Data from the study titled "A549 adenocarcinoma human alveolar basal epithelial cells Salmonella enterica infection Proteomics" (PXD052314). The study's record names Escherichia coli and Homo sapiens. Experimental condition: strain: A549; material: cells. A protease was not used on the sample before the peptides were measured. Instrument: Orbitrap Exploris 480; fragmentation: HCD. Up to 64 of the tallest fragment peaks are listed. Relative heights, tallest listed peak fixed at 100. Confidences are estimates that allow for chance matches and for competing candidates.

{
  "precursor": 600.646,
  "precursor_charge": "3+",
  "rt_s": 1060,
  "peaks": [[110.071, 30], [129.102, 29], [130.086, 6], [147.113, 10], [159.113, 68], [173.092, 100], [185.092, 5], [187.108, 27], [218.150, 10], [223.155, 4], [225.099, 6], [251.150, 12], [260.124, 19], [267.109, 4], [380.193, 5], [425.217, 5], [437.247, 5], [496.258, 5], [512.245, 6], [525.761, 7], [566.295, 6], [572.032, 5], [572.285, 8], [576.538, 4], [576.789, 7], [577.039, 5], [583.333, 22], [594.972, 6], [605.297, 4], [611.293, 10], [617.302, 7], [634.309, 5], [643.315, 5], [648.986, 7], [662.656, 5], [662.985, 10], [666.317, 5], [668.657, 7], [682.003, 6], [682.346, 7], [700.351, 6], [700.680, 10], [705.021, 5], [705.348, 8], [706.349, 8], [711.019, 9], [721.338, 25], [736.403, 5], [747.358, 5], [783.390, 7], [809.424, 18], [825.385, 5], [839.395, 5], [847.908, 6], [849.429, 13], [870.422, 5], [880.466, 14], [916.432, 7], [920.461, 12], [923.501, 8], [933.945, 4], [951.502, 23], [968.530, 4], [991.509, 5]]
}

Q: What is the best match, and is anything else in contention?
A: RAQLGGPEAAKSDETAAK (99%)

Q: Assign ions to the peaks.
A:
m/z 129.102: y1-H2O
m/z 187.108: y4-NH3^2+
m/z 721.338: y7
m/z 951.502: b10
m/z 583.333: b6
m/z 809.424: b8
m/z 880.466: b9
m/z 849.429: y8
m/z 920.461: y9
m/z 147.113: y1
m/z 218.150: y2
m/z 923.501: a10
m/z 783.390: b16-NH3^2+
m/z 566.295: b6-NH3
m/z 594.972: precursor-NH3^3+
m/z 130.086: y1-NH3
m/z 496.258: y10^2+
m/z 991.509: y10
m/z 634.309: y6
m/z 666.317: y14^2+
m/z 425.217: y8^2+
m/z 747.358: b15-H2O^2+